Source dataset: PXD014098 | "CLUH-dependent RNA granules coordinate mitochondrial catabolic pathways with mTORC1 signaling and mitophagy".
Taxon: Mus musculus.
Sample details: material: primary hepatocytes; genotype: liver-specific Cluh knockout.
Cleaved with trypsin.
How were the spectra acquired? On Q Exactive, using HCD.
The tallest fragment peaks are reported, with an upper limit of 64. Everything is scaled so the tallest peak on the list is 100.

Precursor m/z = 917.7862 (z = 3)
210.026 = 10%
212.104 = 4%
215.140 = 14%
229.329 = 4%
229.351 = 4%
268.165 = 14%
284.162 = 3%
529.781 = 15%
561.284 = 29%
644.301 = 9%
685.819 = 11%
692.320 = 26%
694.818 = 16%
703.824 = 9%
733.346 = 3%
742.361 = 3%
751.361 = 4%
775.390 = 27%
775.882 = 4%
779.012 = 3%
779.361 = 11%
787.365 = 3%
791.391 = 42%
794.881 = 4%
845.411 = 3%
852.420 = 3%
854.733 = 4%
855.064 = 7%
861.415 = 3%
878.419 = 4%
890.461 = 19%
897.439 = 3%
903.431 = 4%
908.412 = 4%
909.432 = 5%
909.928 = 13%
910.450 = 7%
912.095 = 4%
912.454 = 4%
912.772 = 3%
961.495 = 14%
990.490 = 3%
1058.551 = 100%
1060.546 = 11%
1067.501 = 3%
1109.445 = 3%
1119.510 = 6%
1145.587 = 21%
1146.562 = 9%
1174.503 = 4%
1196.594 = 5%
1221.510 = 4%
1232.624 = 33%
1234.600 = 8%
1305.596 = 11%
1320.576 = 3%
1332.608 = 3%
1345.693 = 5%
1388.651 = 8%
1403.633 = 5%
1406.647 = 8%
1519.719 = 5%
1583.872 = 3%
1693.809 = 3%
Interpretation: TITSQW(ox)KEEDATLSSPAVVMPTMGR
Confidence: 70%
Fragment annotation:
210.026 = 10% ?
212.104 = 4% ?
215.140 = 14% b_2
229.329 = 4% ?
229.351 = 4% ?
268.165 = 14% int. PAV
284.162 = 3% ?
529.781 = 15% y_10++
561.284 = 29% y_5
644.301 = 9% b_11-H2O++
685.819 = 11% ?
692.320 = 26% y_6
694.818 = 16% b_12-H2O++
703.824 = 9% b_12++
733.346 = 3% b_6
742.361 = 3% ?
751.361 = 4% b_13-H2O++
775.390 = 27% ?
775.882 = 4% ?
779.012 = 3% ?
779.361 = 11% ?
787.365 = 3% ?
791.391 = 42% y_7
794.881 = 4% b_14-H2O++
845.411 = 3% ?
852.420 = 3% ?
854.733 = 4% ?
855.064 = 7% ?
861.415 = 3% ?
878.419 = 4% ?
890.461 = 19% y_8
897.439 = 3% ?
903.431 = 4% ?
908.412 = 4% ?
909.432 = 5% ?
909.928 = 13% ?
910.450 = 7% ?
912.095 = 4% precursor-NH3+++
912.454 = 4% ?
912.772 = 3% ?
961.495 = 14% y_9
990.490 = 3% b_8
1058.551 = 100% y_10
1060.546 = 11% ?
1067.501 = 3% ?
1109.445 = 3% ?
1119.510 = 6% b_9
1145.587 = 21% y_11
1146.562 = 9% ?
1174.503 = 4% ?
1196.594 = 5% ?
1221.510 = 4% ?
1232.624 = 33% y_12
1234.600 = 8% ?
1305.596 = 11% b_11
1320.576 = 3% ?
1332.608 = 3% ?
1345.693 = 5% y_13
1388.651 = 8% b_12-H2O
1403.633 = 5% ?
1406.647 = 8% b_12
1519.719 = 5% b_13
1583.872 = 3% ?
1693.809 = 3% b_15